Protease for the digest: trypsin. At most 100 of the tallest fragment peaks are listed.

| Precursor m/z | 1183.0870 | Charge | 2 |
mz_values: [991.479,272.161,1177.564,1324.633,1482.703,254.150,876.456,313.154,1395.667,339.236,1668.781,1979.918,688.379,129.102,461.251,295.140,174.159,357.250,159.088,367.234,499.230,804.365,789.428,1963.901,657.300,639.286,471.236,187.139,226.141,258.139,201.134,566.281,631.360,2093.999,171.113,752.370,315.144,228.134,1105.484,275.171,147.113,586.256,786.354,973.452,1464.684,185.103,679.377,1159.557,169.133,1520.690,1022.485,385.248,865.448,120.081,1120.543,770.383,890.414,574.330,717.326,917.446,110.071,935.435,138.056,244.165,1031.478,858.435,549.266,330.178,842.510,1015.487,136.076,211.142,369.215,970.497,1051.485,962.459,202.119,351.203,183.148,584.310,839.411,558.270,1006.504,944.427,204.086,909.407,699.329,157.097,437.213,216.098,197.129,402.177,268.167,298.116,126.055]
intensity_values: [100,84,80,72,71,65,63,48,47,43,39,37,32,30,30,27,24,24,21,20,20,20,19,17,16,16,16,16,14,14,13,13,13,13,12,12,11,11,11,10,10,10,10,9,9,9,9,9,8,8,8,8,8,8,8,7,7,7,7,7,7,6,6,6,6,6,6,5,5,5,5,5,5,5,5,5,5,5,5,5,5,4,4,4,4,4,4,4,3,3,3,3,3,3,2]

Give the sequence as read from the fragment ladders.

For precursor m/z 1183.0870 and charge 2+: neutral mass 2364.159 Da.

y series, C-terminal end first, starting from the mass of water plus a proton (19.018):
y1 147.113: +128.095 = K
y2 275.171: +128.058 = Q
y3 461.251: +186.080 = W
y4 574.330: +113.079 = L/I
y5 631.360: +57.030 = G
y6 688.379: +57.019 = G
y7 789.428: +101.049 = T
y8 876.456: +87.028 = S
y9 991.479: +115.023 = D
y10 1177.564: +186.085 = W
y11 1324.633: +147.069 = F
y12 1395.667: +71.034 = A
y13 1482.703: +87.036 = S
y14 1668.781: +186.078 = W
y? 2093.999: +425.218 = a gap that this step does not resolve
Gap between the last y ion and the whole peptide (MH+): 271.17 = a gap that this step does not resolve

b ladder as read from the N-terminus, with a proton (1.007) as the base:
b2 171.113: +170.106 = a gap (could be A + V, or G + L/I, in either order)
b3 272.161: +101.048 = T
b4 385.248: +113.087 = L/I
b? 970.497: +585.249 = a gap that this step does not resolve

Between the cleavages of b 385.248 and y 1668.781, by the precursor mass: 312.14 = a gap that this step does not resolve

Combined: {170.106}TL{312.14}WSAFWDSTGGLWQK. These steps give only the mass of each gap. L is written for L/I.

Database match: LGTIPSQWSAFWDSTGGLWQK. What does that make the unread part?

The gap of 170.106 is LG, calculated 170.106.
The gap of 312.14 is PSQ, calculated 312.143.
The whole peptide comes to 2364.154 Da, against 2364.159 measured.

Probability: 0.99
Interpreted peaks:
mz,ion
147.113,y1 +K
275.171,y2 +Q
461.251,y3 +W
574.330,y4 +L
631.360,y5 +G
688.379,y6 +G
789.428,y7 +T
876.456,y8 +S
991.479,y9 +D
1177.564,y10 +W
1324.633,y11 +F
1395.667,y12 +A
1482.703,y13 +S
1668.781,y14 +W
2093.999,y18
171.113,b2 +LG
272.161,b3 +T
385.248,b4 +I
970.497,b9
129.102,y1-18
1159.557,y10-18
1464.684,y13-18
890.414,y15-17^2
1963.901,y17-17
254.150,b3-18
367.234,b4-18
679.377,b7-18
244.165,a3
357.250,a4
216.098,internal SQ
228.134,internal GGL
315.144,internal QW
369.215,internal GTIP
402.177,internal SQW
499.230,internal PSQW
657.300,internal PSQWSA
120.081,imm F